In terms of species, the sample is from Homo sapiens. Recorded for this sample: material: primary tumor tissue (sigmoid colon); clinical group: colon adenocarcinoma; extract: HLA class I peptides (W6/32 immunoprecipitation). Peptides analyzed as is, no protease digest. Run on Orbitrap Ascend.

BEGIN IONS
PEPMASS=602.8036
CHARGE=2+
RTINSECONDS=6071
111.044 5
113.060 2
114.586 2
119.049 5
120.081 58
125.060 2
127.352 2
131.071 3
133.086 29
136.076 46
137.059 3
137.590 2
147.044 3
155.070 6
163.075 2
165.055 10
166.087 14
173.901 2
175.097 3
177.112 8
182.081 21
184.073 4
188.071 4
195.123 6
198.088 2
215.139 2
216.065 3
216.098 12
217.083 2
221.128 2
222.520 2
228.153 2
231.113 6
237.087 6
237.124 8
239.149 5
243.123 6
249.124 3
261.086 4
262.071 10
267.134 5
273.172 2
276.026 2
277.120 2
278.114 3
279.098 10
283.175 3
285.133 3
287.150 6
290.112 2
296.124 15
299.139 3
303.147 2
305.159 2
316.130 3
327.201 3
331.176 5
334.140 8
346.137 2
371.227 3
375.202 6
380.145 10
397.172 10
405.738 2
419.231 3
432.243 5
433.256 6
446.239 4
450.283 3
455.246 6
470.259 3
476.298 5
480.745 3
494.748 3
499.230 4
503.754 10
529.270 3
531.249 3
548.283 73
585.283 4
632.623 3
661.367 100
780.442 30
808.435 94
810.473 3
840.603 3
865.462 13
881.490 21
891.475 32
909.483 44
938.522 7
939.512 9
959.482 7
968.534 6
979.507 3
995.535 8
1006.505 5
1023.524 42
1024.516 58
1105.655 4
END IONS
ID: RYLDLFTNY
Certainty: 99%
Other possibilities: nothing close
Formula: C57H81N13O16
Calculated mass: 1203.5924 Da
Precursor mass error: +0.2 ppm
Backbone bonds with an ion: 6 of 8
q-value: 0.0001
Protein match: ER lumen protein-retaining receptor 1 (KDELR1, P24390)
Taxon: Homo sapiens
Observed mass: 1203.593 Da
Peak annotations:
182.081,y_1
296.124,y_2
397.172,y_3
433.256,b_3
548.283,b_4
661.367,b_5
808.435,b_6
909.483,b_7
455.246,b_7++
1023.524,b_8
278.114,y_2-H2O
279.098,y_2-NH3
380.145,y_3-NH3
303.147,b_2-NH3
891.475,b_7-H2O
446.239,b_7-H2O++
1006.505,b_8-NH3
503.754,b_8-NH3++
780.442,a_6
881.490,a_7
995.535,a_8
198.088,TN-H2O internal
216.098,TN internal
221.128,FT-CO internal
231.113,FT-H2O internal
249.124,FT internal
120.081,Imm-F
136.076,Imm-Y